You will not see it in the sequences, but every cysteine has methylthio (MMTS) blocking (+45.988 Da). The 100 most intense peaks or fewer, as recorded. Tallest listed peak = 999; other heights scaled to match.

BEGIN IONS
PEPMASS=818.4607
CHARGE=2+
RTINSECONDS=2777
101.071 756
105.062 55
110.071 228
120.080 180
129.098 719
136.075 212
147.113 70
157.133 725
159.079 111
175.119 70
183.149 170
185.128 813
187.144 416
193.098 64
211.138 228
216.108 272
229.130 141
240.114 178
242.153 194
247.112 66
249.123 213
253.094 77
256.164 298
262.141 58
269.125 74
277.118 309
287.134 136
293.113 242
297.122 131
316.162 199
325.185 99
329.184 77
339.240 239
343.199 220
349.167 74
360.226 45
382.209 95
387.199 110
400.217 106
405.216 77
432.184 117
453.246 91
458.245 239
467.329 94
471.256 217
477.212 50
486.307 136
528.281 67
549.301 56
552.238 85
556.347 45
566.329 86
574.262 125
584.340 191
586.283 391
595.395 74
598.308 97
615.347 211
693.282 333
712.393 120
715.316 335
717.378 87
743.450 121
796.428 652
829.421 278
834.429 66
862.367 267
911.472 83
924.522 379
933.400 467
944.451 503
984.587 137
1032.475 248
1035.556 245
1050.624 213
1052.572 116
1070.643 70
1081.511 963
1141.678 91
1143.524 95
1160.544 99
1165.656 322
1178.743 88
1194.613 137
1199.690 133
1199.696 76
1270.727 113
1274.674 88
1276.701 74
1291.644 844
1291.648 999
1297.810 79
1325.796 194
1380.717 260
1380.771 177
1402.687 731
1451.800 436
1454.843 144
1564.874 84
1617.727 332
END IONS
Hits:
  ALASQLQKPIKFEY, probability 99%
Chemical formula: C77H122N18O21; Precursor mass error: +2.2 ppm; Explained intensity: 40%; Bond coverage: 12 of 13; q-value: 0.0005; Measured neutral mass: 1634.907 Da; Specificity: one end was not made by the enzyme
Ions assigned: 185.128: b2; 101.071: imm(Q); 157.133: a2; 796.428: y6; 1451.800: y12; 586.283: y4; 924.522: y7; 1165.656: y9; 256.164: b3; 1035.556: y8-NH3; 293.113: y2-H2O; 339.240: int(KPI); 343.199: b4; 471.256: b5; 1050.624: b10; 136.075: imm(Y); 615.347: int(PIKFE); 1325.796: b12; 584.340: b6; 120.080: imm(F); 1380.771: y11; 1454.843: b13; 486.307: int(PIKF); 287.134: int(ASQ); 712.393: b7; 1052.572: y8; 400.217: int(LASQ); 325.185: b4-H2O; 453.246: b5-H2O; 1178.743: b11; 566.329: b6-H2O; 1564.874: y13; 329.184: int(SQL); 405.216: int(KFE); 269.125: int(ASQ-H2O); 1276.701: y10-NH3; 556.347: a6

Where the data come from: Material from Acipenser baerii was analysed. For digestion, trypsin was used. Mass spectrometer: Orbitrap Exploris 480.